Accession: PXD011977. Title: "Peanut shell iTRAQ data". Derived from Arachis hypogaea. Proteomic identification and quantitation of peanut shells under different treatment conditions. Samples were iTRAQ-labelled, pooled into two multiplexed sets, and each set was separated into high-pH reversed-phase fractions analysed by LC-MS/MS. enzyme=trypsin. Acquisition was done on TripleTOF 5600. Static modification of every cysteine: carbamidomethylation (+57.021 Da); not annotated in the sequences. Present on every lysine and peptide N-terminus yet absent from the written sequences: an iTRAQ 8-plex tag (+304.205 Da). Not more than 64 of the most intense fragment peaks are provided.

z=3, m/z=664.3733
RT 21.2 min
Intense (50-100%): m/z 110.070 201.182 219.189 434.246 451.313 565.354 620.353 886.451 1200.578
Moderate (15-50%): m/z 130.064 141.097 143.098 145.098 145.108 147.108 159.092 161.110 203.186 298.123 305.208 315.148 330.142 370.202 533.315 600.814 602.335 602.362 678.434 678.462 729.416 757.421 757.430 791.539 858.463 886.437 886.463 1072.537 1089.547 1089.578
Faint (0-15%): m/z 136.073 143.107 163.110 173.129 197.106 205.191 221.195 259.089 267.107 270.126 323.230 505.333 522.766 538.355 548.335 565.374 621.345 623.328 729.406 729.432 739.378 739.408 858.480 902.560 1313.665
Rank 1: EVSHEWQLINK
Match probability: 99%
Elemental formula: C76[13C]14H143N23[15N]2O25; Calculated monoisotopic mass: 1990.1097 Da; Matched intensity: 50%; Bonds covered: 10 of 10; Protein match: Heat shock protein (DS421_19g675950, A0A6B9VEY1); Order taken from the database: none
Interpreted peaks: y(1) 451.313; y(2) 565.354; y(3) 678.434; y(4) 791.539; b(1) 434.246; b(2) 533.315; b(3) 620.353; b(4) 757.421; b(5) 886.463; b(6) 1072.537; b(7) 1200.578; b(8) 1313.665; y(2)-NH3 548.335; y(5)-NH3 902.560; b(3)-H2O 602.335; b(4)-H2O 739.408; b(4)-H2O^2 370.202; a(2) 505.333; a(4) 729.416; internal HE 267.107; imm(H) 110.070; imm(W) 159.092; whole tag 305.208